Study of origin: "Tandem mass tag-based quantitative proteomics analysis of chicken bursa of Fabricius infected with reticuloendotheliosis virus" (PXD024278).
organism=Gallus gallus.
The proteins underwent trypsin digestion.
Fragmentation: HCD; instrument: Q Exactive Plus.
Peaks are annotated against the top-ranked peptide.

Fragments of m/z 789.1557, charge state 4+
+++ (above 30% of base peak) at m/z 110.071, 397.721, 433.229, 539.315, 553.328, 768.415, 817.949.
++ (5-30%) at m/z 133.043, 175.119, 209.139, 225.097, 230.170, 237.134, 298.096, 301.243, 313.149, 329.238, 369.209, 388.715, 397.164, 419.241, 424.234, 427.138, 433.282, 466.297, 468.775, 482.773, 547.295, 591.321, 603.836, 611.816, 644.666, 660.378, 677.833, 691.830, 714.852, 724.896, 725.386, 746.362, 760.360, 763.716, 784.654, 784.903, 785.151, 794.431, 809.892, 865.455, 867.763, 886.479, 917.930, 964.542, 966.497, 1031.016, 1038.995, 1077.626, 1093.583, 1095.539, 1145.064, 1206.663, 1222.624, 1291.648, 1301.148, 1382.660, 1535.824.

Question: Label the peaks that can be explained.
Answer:
768.415  y11 2+
110.071  immonium H
817.949  y12 2+
539.315  y7 2+
553.328  b3
397.721  b6 2+
886.479  y13 2+
230.170  tag ion
466.297  b2
175.119  y1
329.238  b1
482.773  b8 2+
547.295  b9 2+
1077.626  y7
388.715  b6-H2O 2+
611.816  b10 2+
660.378  y9 2+
760.360  b12 2+
1095.539  y16 2+
966.497  y14 2+
1031.016  y15 2+
964.542  b8
301.243  a1
1535.824  y11
591.321  y13 3+
298.096  int. C[Carbamidomethyl]H
1222.624  b10
237.134  int. HV
809.892  b13 2+
225.097  int. HS
209.139  int. HV-CO
1093.583  b9
691.830  b11 2+
784.903  prec-NH3 4+
785.151  prec-NH3 4+ 13C
724.896  y10 2+
1382.660  b11
1301.148  y21 2+
133.043  immonium C(cam)
424.234  b7-H2O 2+
644.666  y14 3+
867.763  y21 3+
603.836  y8 2+
1145.064  y17 2+
369.209  b5 2+
427.138  int. EC[Carbamidomethyl]H
794.431  b6
784.654  prec-H2O 4+
1038.995  b17 2+
397.164  int. C[Carbamidomethyl]HV
313.149  int. PSGA
763.716  y17 3+
917.930  b15 2+
1206.663  y8

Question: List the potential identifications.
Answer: [TMT6plex]-VHSPSGAVEEC[Carbamidomethyl]HVSELEPDK[TMT6plex]YAVR (confidence 99%)

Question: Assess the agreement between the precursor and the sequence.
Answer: Expected m/z 789.1564; deviation -0.9 ppm.

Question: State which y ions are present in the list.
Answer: y1, y7, y8, y9, y10, y11, y12, y13, y14, y15, y16, y17 and y21.

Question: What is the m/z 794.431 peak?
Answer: m/z 794.431 represents b6, namely the first 6 residues (VHSPSG), charge 1+.

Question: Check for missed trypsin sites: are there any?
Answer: It contains 1, located after K20.